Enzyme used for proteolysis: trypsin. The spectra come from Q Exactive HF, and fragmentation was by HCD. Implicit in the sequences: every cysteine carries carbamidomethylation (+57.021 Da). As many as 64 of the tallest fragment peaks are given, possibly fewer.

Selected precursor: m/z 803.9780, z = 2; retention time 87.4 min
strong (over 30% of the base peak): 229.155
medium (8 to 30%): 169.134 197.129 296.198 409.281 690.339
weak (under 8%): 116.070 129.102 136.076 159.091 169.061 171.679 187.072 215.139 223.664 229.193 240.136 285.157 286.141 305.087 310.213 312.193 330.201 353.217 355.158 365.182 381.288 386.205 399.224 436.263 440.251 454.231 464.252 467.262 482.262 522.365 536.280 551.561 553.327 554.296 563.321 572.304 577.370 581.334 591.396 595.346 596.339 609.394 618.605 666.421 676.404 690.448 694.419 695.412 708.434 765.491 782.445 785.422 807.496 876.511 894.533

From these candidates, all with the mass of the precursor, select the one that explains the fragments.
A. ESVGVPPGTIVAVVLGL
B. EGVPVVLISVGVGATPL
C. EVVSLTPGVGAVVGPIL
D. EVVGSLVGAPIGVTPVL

Answer: B, EGVPVVLISVGVGATPL.

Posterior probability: 99%
Interpreted peaks: b2-H2O at 169.061, internal VP-CO at 169.134, b2 at 187.072, internal VP at 197.129, y2 at 229.155, internal GVGA at 285.157, b3 at 286.141, internal VPV at 296.198, y3-H2O at 312.193, y3 at 330.201, internal GVPV at 353.217, b4-H2O at 365.182, internal PVVL at 409.281, y5-H2O at 440.251, b5-H2O at 464.252, b5 at 482.262, internal PVVLI at 522.365, b6-H2O at 563.321, b6 at 581.334, y7-H2O at 596.339, a7 at 666.421, b7-H2O at 676.404, b7 at 694.419, y8-H2O at 695.412, y9-H2O at 782.445, b8 at 807.496, b9-H2O at 876.511, b9 at 894.533